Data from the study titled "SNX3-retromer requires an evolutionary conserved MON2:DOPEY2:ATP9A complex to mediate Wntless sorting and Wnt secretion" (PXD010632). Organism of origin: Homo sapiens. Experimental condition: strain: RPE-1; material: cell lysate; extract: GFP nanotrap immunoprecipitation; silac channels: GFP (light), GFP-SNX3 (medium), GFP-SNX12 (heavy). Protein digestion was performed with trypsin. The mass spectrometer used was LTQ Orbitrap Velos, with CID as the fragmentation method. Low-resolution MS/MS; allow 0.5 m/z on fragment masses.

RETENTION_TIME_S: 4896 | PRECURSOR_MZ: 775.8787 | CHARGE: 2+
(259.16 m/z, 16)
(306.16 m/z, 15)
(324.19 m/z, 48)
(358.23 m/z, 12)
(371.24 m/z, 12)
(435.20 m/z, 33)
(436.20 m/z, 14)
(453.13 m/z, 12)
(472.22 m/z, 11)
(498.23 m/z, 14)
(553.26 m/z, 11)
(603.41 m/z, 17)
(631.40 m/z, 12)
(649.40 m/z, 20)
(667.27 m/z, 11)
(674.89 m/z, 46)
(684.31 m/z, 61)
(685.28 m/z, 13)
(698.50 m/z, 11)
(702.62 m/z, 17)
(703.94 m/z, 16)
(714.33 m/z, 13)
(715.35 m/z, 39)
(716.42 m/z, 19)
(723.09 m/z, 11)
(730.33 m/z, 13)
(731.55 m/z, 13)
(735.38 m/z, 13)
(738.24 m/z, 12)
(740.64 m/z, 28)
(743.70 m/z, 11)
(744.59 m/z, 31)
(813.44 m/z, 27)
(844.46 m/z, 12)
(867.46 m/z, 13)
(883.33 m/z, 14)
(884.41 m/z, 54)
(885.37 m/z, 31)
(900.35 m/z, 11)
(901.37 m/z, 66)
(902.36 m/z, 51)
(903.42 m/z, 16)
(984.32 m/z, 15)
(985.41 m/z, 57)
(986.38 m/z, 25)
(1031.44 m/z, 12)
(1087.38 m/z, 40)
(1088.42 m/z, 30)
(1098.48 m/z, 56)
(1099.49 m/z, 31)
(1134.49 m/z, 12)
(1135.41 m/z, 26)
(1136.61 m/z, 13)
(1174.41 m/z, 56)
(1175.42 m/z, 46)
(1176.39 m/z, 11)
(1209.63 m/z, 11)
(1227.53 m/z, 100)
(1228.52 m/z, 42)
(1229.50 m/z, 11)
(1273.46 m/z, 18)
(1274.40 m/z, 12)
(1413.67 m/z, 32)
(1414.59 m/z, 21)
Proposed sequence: HWELTAEGEEIAR(+10) (firm, 99%)
Molecular formula: C61[13C]6H101N15[15N]4O23
Monoisotopic mass: 1549.7400 Da
From protein: Phenylalanine--tRNA ligase alpha subunit (FARSA, Q9Y285)
Protein positions: 60-72
Taxon: Homo sapiens
What each peak is:
mz,ion
498.23,y4
684.31,y6
813.44,y7
884.41,y8
985.41,y9
1098.48,y10
1227.53,y11
1413.67,y12
324.19,b2
453.13,b3
667.27,b5
738.24,b6
867.46,b7
306.16,b2-H2O
435.20,b3-H2O
685.28,y6 isotope
885.37,y8 isotope
986.38,y9 isotope
1099.49,y10 isotope
1228.52,y11 isotope
1414.59,y12 isotope